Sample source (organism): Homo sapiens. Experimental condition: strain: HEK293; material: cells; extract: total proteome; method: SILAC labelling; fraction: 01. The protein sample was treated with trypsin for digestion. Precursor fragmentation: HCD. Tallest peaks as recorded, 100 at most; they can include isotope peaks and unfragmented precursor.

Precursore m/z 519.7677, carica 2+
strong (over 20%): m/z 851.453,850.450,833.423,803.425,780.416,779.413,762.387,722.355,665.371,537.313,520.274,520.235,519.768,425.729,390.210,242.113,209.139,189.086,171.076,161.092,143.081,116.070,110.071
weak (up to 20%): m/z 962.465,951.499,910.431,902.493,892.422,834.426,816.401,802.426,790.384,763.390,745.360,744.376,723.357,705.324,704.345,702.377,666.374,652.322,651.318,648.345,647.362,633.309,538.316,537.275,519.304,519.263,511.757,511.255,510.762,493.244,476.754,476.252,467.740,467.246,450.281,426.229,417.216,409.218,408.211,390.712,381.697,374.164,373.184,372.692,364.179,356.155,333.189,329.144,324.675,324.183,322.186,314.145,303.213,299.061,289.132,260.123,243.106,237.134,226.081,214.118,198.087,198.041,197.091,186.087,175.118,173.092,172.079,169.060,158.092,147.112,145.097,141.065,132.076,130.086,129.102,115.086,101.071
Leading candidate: STANQSFRK
Posterior probability: 0.99
Could also be: nothing close
Elemental formula: C43H71N15O15
Theoretical neutral mass: 1037.5254 Da
Precursor mass error: -4.4 ppm
Intensity explained: 71%
Species: Homo sapiens
Matched peaks:
- y1, 147.112
- y2, 303.213
- y3, 450.281
- y4, 537.313
- y5, 665.371
- y5 2+, 333.189
- y6, 779.413
- y6 2+, 390.210
- y7, 850.450
- y7 2+, 425.729
- y8, 951.499
- y8 2+, 476.252
- b2, 189.086
- b3, 260.123
- b4, 374.164
- b8, 892.422
- y1-H2O, 129.102
- y1-NH3, 130.086
- y4-H2O, 519.304
- y5-H2O, 647.362
- y5-NH3, 648.345
- y5-H2O 2+, 324.183
- y5-NH3 2+, 324.675
- y6-NH3, 762.387
- y6-NH3 2+, 381.697
- y7-NH3, 833.423
- y7-NH3 2+, 417.216
- y8-H2O 2+, 467.246
- y8-NH3 2+, 467.740
- b2-H2O, 171.076
- b3-H2O, 242.113
- b4-H2O, 356.155
- a2, 161.092
- prec-H2O 2+, 510.762
- prec-NH3 2+, 511.255
- prec 2+, 519.768
- internal TA-CO, 145.097
- internal AN-CO, 158.092
- internal TA, 173.092
- internal AN, 186.087
- internal NQ, 243.106
- internal ANQ, 314.145
- internal QSFR, 519.263
- imm. Q, 101.071
- b2-H2O isotope, 172.079
- y6 2+ isotope, 390.712
- y7 2+ isotope, 426.229
- y8 2+ isotope, 476.754
- prec-NH3 2+ isotope, 511.757
- prec 2+ isotope, 520.274
- y4 isotope, 538.316
- y5 isotope, 666.374
- y6-NH3 isotope, 763.390
- y6 isotope, 780.416
- y7-NH3 isotope, 834.426
- y7 isotope, 851.453